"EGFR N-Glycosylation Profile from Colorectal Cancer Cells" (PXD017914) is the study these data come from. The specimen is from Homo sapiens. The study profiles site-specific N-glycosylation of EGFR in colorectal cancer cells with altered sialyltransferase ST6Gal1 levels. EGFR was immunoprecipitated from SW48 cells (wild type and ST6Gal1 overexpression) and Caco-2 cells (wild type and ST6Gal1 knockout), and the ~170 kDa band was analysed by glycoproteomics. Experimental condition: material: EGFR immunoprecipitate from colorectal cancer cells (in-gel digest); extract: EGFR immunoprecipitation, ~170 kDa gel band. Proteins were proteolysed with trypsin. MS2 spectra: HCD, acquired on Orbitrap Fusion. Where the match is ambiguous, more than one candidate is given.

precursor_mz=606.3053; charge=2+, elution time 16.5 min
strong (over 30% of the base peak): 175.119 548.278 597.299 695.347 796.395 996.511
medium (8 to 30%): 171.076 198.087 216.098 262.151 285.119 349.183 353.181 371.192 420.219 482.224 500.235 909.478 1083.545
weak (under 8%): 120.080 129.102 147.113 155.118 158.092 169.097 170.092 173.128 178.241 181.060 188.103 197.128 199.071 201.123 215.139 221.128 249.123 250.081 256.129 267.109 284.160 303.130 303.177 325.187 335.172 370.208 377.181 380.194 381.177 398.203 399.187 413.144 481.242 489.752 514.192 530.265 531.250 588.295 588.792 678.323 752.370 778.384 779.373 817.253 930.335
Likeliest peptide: unknown
Observed mass: 1210.596 Da